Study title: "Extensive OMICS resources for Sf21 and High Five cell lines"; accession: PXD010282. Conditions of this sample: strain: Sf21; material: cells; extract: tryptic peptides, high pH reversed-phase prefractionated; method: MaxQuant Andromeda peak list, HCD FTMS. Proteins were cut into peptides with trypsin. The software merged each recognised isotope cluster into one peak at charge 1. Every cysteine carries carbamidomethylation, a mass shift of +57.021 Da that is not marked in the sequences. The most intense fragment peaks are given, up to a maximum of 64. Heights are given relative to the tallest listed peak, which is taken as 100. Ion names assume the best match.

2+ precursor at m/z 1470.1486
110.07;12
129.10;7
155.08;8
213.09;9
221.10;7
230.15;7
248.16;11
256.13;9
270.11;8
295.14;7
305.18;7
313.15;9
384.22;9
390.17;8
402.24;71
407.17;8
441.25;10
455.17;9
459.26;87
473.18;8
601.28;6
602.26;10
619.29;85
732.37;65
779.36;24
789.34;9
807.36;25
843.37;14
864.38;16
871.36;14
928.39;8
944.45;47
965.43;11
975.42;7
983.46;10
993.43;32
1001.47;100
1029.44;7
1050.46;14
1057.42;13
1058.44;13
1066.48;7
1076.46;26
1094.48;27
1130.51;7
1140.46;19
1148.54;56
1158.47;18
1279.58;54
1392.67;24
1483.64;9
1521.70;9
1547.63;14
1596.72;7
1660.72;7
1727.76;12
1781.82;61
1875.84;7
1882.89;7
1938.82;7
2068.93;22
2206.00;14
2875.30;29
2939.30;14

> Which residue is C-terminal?
Lysine, K.

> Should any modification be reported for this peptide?
Yes. Modification(s): oxidation on M6.

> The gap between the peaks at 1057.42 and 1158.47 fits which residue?
The gap is 101.05, which matches threonine (T), residue mass 101.05.

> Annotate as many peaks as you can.
248.16 -> y2+ +TK | 305.18 -> y3+ +G | 402.24 -> y4+ +P | 459.26 -> y5+ +G | 619.29 -> y6+ +C | 732.37 -> y7+ +I | 944.45 -> y9+ +PD | 1001.47 -> y10+ +G | 1148.54 -> y11+ +F | 1279.58 -> y12+ +M | 1392.67 -> y13+ +I | 1521.70 -> y14+ +E | 1781.82 -> y16+ +PY | 1882.89 -> y17+ +T | 2068.93 -> y19+ +GE | 2206.00 -> y20+ +H | 871.36 -> b7+ | 928.39 -> b8+ +G | 1057.42 -> b9+ +E | 1158.47 -> b10+ +T | 1547.63 -> b13+ +PYE | 1660.72 -> b14+ +I | 1938.82 -> b16+ +MF | 129.10 -> y1-H2O+ | 230.15 -> y2-H2O+ | 384.22 -> y4-H2O+ | 441.25 -> y5-H2O+ | 601.28 -> y6-H2O+ | 602.26 -> y6-NH3+ | 983.46 -> y10-H2O+ | 807.36 -> b7-CH4SO+ | 864.38 -> b8-CH4SO+ | 993.43 -> b9-CH4SO+ | 1094.48 -> b10-CH4SO+ | 1140.46 -> b10-H2O+ | 1483.64 -> b13-CH4SO+ | 1596.72 -> b14-CH4SO+ | 1727.76 -> b15-CH4SO+ | 843.37 -> a7+ | 2939.30 -> prec+ | 155.08 -> internal GP | 213.09 -> internal PD | 256.13 -> internal PGT | 270.11 -> internal GPD | 313.15 -> internal GPGT | 390.17 -> internal PYE | 110.07 -> immonium H

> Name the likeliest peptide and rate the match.
LEQTDM(ox)HGETPYEIMFGPDICGPGTK, 0.99